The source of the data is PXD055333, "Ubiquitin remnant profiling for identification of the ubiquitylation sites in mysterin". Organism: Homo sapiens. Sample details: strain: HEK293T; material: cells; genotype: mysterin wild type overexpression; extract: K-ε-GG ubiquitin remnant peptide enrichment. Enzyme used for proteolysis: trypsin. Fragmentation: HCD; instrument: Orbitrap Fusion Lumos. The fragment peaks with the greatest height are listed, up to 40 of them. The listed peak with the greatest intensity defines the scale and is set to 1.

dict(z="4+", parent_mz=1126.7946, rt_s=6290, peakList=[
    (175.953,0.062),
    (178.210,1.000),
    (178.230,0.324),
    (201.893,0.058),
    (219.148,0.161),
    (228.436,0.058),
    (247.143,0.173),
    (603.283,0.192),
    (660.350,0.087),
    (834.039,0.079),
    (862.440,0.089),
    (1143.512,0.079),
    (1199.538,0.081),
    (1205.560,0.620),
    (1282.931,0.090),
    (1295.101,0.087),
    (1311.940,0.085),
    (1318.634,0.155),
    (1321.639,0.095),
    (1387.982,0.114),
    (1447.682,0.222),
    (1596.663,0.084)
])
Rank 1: VFVGGLSPDTSEEQIKEYFGAFGEIENIELPMDTK[+114.0429]TNER - tentative
Peak annotations:
m/z 862.440: y6
m/z 1205.560: y9
m/z 603.283: y9(2+)
m/z 1447.682: y11
m/z 247.143: b2
m/z 1318.634: b13
m/z 219.148: a2